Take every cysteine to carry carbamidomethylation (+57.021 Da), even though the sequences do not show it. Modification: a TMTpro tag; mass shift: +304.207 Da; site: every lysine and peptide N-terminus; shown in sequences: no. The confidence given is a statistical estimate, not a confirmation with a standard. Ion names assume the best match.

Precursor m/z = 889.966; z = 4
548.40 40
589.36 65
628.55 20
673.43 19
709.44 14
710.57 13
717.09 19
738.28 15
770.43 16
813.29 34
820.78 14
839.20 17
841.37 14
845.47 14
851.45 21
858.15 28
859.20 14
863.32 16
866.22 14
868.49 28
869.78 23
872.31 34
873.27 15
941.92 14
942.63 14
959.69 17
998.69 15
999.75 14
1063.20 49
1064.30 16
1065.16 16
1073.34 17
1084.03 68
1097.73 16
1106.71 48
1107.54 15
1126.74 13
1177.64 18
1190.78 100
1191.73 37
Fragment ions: [(548.40, "y2 +PK"), (851.45, "y5 +TSD"), (1177.64, "y9"), (589.36, "y9^2+"), (673.43, "y11^2+ +PA"), (717.09, "y12^2+ +S"), (770.43, "b11^2+"), (941.92, "b14^2+ +TIE"), (998.69, "b15^2+ +L"), (1063.20, "b16^2+ +E"), (1106.71, "b17^2+ +S"), (1190.78, "b19^2+ +PA"), (1097.73, "b17-H2O^2+")]
Best match: M(ox)QVHIQNDGPVTIELESPAPGTATSDPK - 0.85 or MQVHIQNDGP(ox)VTIELESPAPGTATSDPK - 0.05
The doubt is over which residue is modified.
Chemical formula: C141[13C]14H252N36[15N]4O52S; Monoisotopic mass: 3555.8376 Da; Share of listed intensity explained: 44%; Protein: D-aminoacyl-tRNA deacylase 1 (DTD1, Q8TEA8); Position in protein: 131-158; Neutral mass: 3555.835 Da; Termini: one end was not made by the enzyme; Stretches of unproven order: M1-V11, T12-E14, P18-A19, P20-A23, T24-D26, P27-K28

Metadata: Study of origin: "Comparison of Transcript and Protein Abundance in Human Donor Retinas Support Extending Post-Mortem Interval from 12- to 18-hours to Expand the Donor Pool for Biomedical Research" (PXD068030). Derived from Homo sapiens. Protein cleavage by trypsin. Spectra were recorded on Orbitrap Eclipse using CID fragmentation. Fragment tolerance: 0.5 m/z.